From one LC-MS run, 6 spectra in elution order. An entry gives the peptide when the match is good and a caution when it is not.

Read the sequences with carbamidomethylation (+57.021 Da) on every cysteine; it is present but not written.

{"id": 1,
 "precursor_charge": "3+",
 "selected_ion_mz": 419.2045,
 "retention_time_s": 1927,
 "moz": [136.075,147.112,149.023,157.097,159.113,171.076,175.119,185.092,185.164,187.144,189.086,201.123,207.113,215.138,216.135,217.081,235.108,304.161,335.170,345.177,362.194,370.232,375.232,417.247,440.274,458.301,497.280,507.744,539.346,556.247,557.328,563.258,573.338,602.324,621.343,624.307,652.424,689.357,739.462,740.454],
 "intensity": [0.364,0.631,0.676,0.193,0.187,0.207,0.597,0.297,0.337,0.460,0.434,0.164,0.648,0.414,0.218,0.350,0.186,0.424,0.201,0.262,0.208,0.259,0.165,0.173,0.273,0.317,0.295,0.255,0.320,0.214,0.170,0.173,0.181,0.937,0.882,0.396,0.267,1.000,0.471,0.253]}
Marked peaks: no assignments
Proposed peptide: no confident match

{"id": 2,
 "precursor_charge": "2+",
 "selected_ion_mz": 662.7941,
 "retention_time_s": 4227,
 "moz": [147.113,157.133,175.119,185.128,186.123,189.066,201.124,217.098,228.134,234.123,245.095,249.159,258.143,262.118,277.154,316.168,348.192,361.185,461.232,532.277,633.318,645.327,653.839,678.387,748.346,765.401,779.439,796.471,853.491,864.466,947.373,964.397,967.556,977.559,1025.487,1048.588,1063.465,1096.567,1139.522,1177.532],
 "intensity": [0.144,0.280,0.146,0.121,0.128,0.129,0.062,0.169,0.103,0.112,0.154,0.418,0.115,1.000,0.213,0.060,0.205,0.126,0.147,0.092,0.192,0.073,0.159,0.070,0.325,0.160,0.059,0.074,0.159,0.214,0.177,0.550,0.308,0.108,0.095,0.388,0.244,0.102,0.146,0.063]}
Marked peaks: no assignments
Proposed peptide: no confident match

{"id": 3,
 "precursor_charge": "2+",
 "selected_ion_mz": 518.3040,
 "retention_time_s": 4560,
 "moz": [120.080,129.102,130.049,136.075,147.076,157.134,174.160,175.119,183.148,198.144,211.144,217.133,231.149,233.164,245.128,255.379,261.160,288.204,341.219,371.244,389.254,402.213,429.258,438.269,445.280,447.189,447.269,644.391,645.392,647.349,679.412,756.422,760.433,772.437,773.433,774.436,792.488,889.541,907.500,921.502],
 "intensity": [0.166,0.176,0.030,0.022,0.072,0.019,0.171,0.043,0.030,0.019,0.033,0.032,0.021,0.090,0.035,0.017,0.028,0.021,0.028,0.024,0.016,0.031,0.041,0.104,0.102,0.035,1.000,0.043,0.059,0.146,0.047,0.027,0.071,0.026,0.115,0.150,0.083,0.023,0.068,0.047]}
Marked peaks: 120.080 = immonium F, 175.119 = y1, 371.244 = b3-H2O, 389.254 = b3, 647.349 = y5, 760.433 = y6, 907.500 = y7
Proposed peptide: KFLPLFDR
Assignment confidence: 0.75
Lower-ranked matches: KFLDFPIR (0.05)
More than one sequence is compatible with the scan.
Another precursor seems to contribute: FPLLQPPPK, 2+, precursor 518.81. Ions: 245.128 = b2, 341.219 = y3, 438.269 = y4, 679.412 = y6, 889.541 = y8

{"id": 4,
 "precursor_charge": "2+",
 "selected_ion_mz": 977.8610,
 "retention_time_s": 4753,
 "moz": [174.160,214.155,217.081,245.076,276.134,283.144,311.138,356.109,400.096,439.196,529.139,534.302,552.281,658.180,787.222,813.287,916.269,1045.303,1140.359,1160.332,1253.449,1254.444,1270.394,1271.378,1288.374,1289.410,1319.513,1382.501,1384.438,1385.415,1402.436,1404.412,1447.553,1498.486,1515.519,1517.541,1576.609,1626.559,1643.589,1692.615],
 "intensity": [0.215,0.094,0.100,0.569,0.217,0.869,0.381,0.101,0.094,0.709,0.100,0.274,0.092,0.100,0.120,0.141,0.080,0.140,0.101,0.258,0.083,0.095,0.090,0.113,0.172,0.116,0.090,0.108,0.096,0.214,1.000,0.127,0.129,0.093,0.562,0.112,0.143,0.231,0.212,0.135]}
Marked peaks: no assignments
Proposed peptide: unassigned

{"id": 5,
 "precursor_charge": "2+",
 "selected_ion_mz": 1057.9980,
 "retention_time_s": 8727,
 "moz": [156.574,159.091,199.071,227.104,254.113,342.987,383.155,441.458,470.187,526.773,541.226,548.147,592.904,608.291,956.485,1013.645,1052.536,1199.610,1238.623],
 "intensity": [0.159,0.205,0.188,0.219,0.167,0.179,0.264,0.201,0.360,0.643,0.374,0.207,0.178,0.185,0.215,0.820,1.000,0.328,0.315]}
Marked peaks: no assignments
Proposed peptide: unidentified

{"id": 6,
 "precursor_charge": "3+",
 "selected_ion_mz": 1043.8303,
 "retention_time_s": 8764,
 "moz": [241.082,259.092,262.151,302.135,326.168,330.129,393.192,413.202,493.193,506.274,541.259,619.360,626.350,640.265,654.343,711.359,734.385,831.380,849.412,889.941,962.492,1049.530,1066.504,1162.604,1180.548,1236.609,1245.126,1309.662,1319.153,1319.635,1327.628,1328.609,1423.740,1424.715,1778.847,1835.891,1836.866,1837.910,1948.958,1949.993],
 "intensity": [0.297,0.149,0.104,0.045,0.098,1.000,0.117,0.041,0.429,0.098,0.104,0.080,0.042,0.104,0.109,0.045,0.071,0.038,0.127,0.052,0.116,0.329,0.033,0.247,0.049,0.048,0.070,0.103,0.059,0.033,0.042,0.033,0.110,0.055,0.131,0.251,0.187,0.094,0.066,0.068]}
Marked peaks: no assignments
Proposed peptide: no confident match

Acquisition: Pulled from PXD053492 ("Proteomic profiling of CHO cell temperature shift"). Sample from Cricetulus griseus. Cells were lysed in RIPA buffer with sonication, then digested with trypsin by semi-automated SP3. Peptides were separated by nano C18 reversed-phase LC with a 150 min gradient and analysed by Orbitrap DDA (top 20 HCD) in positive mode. Experimental condition: strain: CHO-K1 (monoclonal antibody producing); material: cells; medium: SFM-II; treatment: 37 °C (no shift). Protein cleavage by trypsin. The spectra come from Orbitrap Eclipse, and fragmentation was by HCD.